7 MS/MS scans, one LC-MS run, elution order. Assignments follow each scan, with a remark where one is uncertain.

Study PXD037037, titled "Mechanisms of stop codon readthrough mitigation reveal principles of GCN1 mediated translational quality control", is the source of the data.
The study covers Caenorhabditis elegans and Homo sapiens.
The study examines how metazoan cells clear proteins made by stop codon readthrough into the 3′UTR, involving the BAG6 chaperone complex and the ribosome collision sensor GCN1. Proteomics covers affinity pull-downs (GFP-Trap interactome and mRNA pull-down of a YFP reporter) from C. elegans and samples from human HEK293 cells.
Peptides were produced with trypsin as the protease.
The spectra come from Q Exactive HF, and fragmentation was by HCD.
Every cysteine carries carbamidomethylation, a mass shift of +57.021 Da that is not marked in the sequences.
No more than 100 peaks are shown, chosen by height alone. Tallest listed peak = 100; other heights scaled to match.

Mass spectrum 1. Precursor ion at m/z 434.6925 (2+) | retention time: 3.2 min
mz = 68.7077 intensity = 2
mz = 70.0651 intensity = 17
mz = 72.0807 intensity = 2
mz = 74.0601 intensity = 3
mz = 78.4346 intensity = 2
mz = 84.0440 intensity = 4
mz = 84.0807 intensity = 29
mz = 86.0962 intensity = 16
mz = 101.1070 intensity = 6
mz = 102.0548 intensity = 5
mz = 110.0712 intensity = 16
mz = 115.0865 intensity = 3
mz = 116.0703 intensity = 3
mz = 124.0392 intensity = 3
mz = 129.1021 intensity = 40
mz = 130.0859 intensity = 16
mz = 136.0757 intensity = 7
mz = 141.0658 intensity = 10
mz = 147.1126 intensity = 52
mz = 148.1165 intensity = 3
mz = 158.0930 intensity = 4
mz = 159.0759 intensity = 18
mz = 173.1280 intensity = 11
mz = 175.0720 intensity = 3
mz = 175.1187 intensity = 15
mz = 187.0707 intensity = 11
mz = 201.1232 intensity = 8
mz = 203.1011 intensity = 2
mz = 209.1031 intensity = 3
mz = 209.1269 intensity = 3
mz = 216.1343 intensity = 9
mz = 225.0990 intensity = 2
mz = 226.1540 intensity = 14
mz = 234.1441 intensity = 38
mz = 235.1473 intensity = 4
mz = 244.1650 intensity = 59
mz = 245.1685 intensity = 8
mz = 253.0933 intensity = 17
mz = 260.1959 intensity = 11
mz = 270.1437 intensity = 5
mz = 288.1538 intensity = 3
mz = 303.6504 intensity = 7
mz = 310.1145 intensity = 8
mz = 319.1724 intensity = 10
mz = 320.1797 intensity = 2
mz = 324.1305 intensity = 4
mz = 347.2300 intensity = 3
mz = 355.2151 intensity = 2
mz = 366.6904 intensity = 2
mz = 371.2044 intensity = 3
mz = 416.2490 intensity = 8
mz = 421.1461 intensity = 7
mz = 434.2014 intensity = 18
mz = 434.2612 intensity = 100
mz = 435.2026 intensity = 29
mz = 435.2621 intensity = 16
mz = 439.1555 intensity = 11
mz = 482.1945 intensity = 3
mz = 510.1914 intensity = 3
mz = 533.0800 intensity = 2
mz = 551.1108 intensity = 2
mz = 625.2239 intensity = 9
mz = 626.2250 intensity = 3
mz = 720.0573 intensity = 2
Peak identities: 147.1126 (y1+ +K); 244.1650 (y2+ +P); 187.0707 (b2+ +GE); 510.1914 (b5+ +EGH); 625.2239 (b6+ +D); 129.1021 (y1-H2O+); 130.0859 (y1-NH3+); 226.1540 (y2-H2O+); 159.0759 (a2+); 482.1945 (a5+); 310.1145 (internal GHD); 324.1305 (internal EGH); 439.1555 (internal EGHD); 70.0651 (imm. P); 84.0440 (imm. E-H2O); 84.0807 (imm. K-NH3); 101.1070 (imm. K); 102.0548 (imm. E); 110.0712 (imm. H); 148.1165 (y1+ M+1); 245.1685 (y2+ M+1); 626.2250 (b6+ M+1)
Assignment: GEEGHDPK
Assignment confidence: tentative, 50%

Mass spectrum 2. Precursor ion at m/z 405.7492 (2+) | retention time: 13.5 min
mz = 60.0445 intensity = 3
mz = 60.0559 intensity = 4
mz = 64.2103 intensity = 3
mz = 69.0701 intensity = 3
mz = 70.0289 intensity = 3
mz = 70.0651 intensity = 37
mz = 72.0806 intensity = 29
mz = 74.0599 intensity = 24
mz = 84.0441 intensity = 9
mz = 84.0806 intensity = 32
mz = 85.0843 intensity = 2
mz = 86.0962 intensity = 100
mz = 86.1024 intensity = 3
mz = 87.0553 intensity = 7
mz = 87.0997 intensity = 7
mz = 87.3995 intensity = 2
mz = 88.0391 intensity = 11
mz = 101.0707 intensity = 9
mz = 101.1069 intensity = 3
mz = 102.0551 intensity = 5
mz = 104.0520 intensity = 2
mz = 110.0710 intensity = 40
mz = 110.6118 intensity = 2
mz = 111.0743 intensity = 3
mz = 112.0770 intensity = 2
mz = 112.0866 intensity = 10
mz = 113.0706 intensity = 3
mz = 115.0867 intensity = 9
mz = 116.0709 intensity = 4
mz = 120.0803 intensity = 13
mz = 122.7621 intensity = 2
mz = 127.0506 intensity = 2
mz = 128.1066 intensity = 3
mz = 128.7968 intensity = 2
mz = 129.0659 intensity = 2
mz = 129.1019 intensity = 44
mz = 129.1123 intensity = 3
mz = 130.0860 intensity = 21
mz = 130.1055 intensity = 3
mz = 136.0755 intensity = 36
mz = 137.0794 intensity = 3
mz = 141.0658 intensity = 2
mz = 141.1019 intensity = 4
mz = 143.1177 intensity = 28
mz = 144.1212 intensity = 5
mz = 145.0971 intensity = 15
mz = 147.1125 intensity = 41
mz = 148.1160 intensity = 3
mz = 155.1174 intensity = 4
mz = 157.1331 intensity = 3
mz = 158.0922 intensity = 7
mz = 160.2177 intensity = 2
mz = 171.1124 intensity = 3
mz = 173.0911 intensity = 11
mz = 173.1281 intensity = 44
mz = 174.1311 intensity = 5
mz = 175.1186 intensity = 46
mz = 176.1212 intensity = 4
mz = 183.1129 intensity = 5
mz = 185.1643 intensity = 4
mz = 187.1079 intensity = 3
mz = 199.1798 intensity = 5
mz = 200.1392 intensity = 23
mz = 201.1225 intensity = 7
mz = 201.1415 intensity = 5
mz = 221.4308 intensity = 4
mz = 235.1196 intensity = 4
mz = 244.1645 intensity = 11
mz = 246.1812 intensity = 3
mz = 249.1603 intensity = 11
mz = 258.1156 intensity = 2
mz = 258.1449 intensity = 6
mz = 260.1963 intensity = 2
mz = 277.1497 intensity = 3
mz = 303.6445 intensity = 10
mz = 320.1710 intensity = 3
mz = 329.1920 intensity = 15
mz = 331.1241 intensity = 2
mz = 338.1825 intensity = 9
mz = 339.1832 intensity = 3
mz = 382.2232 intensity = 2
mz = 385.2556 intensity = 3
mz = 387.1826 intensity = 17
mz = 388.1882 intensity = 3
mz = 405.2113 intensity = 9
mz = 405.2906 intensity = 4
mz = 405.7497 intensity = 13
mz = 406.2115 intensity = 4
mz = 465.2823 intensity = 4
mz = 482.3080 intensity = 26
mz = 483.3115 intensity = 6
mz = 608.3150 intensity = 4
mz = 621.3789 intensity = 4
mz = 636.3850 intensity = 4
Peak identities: 175.1186 (y1+ +R); 385.2556 (y3+ +PL); 482.3080 (y4+ +P); 173.0911 (b2+ +TA); 329.1920 (b3+ +R); 636.3850 (b6+ +PPL); 158.0922 (y1-NH3+); 465.2823 (y4-NH3+); 621.3789 (y5-NH3+); 74.0599 (a1+); 145.0971 (a2+); 405.7497 (precursor++); 70.0651 (imm. P); 86.0962 (imm. L/I); 112.0866 (imm. R-NH3); 129.1123 (imm. R); 87.0997 (imm. L/I M+1); 176.1212 (y1+ M+1); 483.3115 (y4+ M+1)
Assignment: TARPPLR
Assignment confidence: tentative, 40%

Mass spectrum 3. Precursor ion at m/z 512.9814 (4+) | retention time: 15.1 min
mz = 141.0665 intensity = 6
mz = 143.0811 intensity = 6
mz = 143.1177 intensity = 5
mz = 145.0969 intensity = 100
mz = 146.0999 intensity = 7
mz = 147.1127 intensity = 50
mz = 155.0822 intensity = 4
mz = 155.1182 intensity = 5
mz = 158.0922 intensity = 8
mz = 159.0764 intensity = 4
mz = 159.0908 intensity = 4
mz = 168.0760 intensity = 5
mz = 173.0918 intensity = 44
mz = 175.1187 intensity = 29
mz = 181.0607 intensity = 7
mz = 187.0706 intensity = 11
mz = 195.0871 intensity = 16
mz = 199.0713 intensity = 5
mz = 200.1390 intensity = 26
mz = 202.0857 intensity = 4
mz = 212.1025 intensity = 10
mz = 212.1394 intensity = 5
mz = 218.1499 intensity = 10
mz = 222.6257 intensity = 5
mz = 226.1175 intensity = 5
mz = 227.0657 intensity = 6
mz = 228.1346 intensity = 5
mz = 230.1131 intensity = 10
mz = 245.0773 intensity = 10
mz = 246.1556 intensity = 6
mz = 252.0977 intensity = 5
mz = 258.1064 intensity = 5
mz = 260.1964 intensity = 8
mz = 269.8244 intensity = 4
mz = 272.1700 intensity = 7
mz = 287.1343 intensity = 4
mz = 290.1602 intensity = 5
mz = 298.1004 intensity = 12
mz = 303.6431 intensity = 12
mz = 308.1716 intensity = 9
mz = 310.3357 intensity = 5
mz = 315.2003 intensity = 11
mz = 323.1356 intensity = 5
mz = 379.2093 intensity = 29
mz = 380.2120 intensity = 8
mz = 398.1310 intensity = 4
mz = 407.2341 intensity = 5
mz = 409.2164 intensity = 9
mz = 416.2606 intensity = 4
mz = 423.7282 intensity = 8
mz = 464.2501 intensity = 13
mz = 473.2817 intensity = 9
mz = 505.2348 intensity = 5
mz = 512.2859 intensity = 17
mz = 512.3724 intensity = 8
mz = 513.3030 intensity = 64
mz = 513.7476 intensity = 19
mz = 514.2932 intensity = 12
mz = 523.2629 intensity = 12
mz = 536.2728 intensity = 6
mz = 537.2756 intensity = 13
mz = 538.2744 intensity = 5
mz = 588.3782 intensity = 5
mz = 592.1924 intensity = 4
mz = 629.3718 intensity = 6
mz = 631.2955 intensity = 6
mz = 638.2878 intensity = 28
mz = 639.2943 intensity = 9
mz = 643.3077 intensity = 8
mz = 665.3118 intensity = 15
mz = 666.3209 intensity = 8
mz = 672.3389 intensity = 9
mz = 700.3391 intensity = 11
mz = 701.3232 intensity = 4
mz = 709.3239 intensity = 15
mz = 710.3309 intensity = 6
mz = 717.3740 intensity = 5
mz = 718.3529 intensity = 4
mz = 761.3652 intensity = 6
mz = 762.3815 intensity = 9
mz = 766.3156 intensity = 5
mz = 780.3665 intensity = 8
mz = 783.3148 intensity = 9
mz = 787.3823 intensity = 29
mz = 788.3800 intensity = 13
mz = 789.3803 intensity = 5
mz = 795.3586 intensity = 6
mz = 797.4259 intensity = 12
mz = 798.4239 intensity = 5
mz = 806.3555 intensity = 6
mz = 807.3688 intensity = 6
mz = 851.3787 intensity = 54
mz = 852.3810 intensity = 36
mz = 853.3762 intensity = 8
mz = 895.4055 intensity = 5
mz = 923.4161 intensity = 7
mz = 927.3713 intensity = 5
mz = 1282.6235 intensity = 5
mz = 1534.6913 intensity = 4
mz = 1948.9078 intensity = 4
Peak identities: no ion series assigned
Assignment: not identified

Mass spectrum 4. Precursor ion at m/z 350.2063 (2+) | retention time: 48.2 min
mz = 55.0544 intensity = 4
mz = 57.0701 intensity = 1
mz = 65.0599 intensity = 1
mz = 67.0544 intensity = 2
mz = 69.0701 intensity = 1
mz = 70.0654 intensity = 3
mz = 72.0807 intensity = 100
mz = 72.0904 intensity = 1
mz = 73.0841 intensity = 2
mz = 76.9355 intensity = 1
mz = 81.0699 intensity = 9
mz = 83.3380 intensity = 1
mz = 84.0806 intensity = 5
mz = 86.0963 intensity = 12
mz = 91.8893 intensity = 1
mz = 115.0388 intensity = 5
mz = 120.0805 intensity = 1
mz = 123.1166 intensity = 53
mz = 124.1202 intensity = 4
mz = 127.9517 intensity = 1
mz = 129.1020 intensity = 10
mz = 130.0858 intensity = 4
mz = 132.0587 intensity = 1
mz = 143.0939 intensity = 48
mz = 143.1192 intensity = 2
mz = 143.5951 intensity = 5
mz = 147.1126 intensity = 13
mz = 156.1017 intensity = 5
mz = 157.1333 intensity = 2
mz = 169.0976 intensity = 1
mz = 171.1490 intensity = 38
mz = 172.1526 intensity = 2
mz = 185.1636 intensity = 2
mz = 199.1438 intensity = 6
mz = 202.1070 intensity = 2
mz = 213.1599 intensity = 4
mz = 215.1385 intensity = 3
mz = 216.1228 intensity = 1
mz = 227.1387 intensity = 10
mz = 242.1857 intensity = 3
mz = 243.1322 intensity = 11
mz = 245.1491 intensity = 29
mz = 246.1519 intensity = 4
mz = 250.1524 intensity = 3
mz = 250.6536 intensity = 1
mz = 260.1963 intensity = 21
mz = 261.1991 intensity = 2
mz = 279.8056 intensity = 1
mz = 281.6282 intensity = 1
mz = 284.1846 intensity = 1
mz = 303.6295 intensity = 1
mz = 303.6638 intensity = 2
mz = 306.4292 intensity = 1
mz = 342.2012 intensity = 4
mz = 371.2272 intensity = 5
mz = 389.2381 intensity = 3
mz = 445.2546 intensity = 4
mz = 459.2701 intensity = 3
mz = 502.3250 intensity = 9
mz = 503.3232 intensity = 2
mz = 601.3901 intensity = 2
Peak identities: no ion series assigned
Assignment: no confident match

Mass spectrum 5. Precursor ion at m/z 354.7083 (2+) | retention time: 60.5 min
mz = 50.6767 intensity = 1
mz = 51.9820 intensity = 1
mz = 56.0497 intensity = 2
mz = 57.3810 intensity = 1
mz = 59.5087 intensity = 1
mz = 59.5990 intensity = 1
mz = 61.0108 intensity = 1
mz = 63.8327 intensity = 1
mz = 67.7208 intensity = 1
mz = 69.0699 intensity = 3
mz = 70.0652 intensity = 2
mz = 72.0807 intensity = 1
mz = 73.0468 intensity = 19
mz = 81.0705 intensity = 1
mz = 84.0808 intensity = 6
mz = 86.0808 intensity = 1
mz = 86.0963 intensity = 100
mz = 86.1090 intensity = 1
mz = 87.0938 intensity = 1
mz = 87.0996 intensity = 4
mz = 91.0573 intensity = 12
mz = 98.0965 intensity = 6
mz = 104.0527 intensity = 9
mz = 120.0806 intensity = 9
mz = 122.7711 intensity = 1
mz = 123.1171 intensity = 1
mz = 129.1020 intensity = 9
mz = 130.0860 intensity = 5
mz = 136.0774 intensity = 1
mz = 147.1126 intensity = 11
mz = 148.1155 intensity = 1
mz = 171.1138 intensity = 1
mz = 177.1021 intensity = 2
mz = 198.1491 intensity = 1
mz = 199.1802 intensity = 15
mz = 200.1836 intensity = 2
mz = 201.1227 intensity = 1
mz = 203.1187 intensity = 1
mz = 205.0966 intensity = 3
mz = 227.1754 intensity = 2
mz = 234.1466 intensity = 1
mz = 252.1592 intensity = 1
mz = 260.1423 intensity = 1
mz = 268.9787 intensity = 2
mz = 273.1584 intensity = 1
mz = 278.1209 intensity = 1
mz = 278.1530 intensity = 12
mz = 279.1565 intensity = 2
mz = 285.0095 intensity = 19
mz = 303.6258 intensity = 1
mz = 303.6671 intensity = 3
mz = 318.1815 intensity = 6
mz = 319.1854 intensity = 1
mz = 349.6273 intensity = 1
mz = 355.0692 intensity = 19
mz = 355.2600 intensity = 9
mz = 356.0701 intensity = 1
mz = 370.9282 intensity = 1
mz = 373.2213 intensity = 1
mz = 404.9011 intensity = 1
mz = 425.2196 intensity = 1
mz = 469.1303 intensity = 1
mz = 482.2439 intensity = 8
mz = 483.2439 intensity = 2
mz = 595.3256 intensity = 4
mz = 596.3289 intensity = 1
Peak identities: no ion series assigned
Assignment: unidentified

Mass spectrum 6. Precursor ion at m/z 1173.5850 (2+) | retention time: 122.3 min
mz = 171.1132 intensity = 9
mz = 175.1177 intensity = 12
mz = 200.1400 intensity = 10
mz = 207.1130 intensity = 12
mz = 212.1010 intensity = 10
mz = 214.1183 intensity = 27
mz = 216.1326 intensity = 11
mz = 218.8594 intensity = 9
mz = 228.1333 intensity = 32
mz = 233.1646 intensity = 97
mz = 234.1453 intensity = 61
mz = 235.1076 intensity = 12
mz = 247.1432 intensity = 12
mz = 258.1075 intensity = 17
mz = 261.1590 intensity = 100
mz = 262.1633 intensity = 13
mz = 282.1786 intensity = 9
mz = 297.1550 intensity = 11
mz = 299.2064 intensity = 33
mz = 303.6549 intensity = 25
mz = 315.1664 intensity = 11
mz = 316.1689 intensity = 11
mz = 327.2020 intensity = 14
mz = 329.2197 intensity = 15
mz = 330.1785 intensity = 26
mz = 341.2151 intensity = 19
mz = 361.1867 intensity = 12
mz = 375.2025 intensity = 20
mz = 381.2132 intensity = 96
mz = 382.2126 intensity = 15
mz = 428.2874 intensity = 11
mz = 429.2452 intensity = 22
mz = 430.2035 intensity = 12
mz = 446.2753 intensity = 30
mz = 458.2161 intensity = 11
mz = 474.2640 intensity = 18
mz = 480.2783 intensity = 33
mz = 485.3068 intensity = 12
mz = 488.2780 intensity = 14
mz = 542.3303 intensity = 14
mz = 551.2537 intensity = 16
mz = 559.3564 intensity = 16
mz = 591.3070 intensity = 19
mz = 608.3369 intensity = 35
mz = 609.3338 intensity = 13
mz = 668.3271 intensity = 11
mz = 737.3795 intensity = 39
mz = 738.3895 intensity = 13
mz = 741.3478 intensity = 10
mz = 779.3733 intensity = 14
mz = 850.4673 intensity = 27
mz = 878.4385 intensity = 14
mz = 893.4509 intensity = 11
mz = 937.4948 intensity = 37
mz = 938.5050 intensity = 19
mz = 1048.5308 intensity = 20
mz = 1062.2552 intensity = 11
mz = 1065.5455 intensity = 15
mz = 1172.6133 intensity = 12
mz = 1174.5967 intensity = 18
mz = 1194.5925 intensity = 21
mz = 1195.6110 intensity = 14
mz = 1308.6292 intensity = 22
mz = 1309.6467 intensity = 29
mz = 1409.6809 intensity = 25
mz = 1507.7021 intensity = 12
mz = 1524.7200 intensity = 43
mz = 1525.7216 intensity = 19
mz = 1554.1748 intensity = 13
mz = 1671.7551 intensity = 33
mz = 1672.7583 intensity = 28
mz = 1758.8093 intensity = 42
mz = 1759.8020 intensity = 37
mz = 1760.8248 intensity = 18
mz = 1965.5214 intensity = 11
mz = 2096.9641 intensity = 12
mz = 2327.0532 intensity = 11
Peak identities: no ion series assigned
Assignment: no reliable match

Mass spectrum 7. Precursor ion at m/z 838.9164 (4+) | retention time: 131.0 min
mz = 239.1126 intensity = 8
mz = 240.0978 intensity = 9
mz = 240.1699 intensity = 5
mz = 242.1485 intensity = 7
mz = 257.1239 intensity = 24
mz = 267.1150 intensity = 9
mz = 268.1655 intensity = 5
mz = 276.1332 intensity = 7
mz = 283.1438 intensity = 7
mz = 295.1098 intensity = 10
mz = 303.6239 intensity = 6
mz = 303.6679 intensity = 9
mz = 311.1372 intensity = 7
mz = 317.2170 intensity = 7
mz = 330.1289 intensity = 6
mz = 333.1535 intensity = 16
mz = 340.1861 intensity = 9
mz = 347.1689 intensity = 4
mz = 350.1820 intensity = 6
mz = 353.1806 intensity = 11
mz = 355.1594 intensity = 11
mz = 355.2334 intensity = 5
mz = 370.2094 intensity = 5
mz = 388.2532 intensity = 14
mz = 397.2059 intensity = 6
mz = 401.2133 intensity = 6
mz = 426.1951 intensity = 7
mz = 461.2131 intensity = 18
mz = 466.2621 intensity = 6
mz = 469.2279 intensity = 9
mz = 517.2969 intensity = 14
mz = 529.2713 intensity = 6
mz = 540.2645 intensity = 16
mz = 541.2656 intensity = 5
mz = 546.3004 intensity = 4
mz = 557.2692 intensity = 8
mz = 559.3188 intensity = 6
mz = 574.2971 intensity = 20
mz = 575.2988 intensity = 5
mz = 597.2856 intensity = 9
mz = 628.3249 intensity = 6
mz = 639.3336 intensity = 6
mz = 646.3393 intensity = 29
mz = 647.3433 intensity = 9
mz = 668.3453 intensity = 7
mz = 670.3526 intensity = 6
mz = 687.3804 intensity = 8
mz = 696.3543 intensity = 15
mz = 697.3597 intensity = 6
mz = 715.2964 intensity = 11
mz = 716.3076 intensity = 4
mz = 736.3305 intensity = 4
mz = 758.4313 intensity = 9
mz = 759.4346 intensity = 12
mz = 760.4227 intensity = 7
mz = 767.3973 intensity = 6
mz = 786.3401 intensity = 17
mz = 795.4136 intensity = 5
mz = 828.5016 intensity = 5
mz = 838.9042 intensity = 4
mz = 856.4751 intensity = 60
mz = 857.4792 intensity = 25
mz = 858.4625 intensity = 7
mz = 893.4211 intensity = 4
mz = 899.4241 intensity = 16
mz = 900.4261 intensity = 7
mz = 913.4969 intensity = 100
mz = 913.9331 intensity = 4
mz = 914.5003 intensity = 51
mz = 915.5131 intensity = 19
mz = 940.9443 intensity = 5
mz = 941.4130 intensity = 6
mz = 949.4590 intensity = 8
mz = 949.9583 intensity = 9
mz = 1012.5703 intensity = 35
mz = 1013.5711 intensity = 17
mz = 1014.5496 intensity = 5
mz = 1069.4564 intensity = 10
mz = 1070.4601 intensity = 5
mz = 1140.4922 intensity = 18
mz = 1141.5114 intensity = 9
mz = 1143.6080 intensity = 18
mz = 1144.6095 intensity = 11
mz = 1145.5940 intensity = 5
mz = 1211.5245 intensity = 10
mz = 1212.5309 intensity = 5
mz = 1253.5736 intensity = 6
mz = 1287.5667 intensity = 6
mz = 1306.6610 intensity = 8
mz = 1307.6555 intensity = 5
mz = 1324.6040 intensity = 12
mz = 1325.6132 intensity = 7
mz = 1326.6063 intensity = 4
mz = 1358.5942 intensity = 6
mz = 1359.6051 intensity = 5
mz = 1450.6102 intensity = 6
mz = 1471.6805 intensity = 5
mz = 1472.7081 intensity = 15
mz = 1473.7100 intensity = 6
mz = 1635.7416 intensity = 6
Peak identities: no ion series assigned
Assignment: unknown